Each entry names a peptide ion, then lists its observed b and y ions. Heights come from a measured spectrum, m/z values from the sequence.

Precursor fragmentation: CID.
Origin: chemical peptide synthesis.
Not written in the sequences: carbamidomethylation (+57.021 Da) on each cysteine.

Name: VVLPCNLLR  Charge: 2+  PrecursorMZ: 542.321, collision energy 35
- 199.144 / 240 b2
- 312.228 / 210 b3
- 386.710 / 410 y6++
- 443.252 / 799 y7++
- 515.330 / 10 y4
- 675.361 / 10 y5
- 772.413 / 999 y6
- 885.497 / 280 y7
- 909.523 / 10 b8

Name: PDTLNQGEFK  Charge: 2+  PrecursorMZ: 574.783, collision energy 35
- 213.087 / 240 b2
- 294.181 / 490 y2
- 314.135 / 260 b3
- 418.219 / 10 y7++
- 423.224 / 40 y3
- 427.219 / 100 b4
- 468.743 / 20 y8++
- 480.245 / 310 y4
- 526.256 / 30 y9++
- 541.262 / 100 b5
- 608.304 / 190 y5
- 669.320 / 100 b6
- 722.347 / 999 y6
- 726.342 / 60 b7
- 835.431 / 390 y7
- 855.384 / 260 b8
- 936.479 / 899 y8
- 1002.453 / 90 b9
- 1051.505 / 330 y9

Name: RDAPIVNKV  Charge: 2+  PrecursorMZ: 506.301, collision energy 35
- 246.181 / 110 y2
- 272.135 / 70 b2
- 326.692 / 10 b6++
- 343.172 / 120 b3
- 360.224 / 110 y3
- 440.225 / 70 b4
- 447.761 / 30 b8++
- 459.293 / 60 y4
- 553.309 / 569 b5
- 652.378 / 999 b6
- 669.429 / 70 y6
- 740.466 / 60 y7
- 766.421 / 569 b7
- 894.516 / 50 b8

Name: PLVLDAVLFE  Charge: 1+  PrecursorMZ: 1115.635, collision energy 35
- 423.297 / 90 b4
- 538.324 / 360 b5
- 609.361 / 240 b6
- 708.429 / 749 b7
- 806.429 / 20 y7
- 821.513 / 939 b8
- 968.582 / 999 b9

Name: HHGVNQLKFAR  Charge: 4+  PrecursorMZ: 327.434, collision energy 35
- 123.582 / 20 y2++
- 138.066 / 70 b2++
- 166.577 / 20 b3++
- 175.119 / 30 y1
- 197.116 / 60 y3++
- 216.111 / 40 b4++
- 225.110 / 10 b6+++
- 246.156 / 70 y2
- 261.163 / 30 y4++
- 273.133 / 70 b5++
- 275.125 / 130 b2
- 292.840 / 20 y7+++
- 317.705 / 90 y5++
- 332.147 / 80 b3
- 337.162 / 160 b6++
- 344.870 / 30 y9+++
- 381.735 / 30 y6++
- 390.556 / 10 y10+++
- 393.224 / 340 y3
- 393.704 / 90 b7++
- 431.215 / 50 b4
- 438.756 / 999 y7++
- 488.290 / 50 y8++
- 516.801 / 90 y9++
- 521.319 / 70 y4
- 545.258 / 20 b5
- 634.404 / 30 y5
- 673.316 / 30 b6

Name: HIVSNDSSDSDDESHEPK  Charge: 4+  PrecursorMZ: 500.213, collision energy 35
- 244.166 / 61 y2
- 333.664 / 182 b6++
- 350.219 / 121 b3
- 363.674 / 91 y6++
- 377.180 / 242 b7++
- 415.834 / 61 y11+++
- 421.188 / 91 y7++
- 437.251 / 61 b4
- 444.844 / 151 y12+++
- 478.209 / 61 b9++
- 483.187 / 151 y13+++
- 522.217 / 151 y9++
- 551.294 / 91 b5
- 579.731 / 666 y10++
- 623.247 / 999 y11++
- 666.321 / 484 b6
- 724.276 / 121 y13++

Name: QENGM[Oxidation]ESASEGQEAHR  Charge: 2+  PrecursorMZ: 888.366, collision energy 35
- 383.215 / 428 y3
- 512.258 / 143 y4
- 697.338 / 999 y6
- 702.794 / 285 y13++
- 759.815 / 285 y14++
- 826.380 / 285 y7
- 913.412 / 714 y8
- 1071.481 / 571 y10
- 1079.395 / 143 b10
- 1200.524 / 428 y11
- 1601.613 / 143 b15

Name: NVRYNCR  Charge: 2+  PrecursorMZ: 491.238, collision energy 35
- 175.119 / 170 y1
- 214.119 / 140 b2
- 324.167 / 30 b5++
- 335.150 / 330 y2
- 370.220 / 270 b3
- 384.682 / 150 y5++
- 434.216 / 170 y6++
- 449.193 / 380 y3
- 533.283 / 70 b4
- 612.256 / 999 y4
- 647.326 / 929 b5
- 768.357 / 20 y5
- 807.357 / 250 b6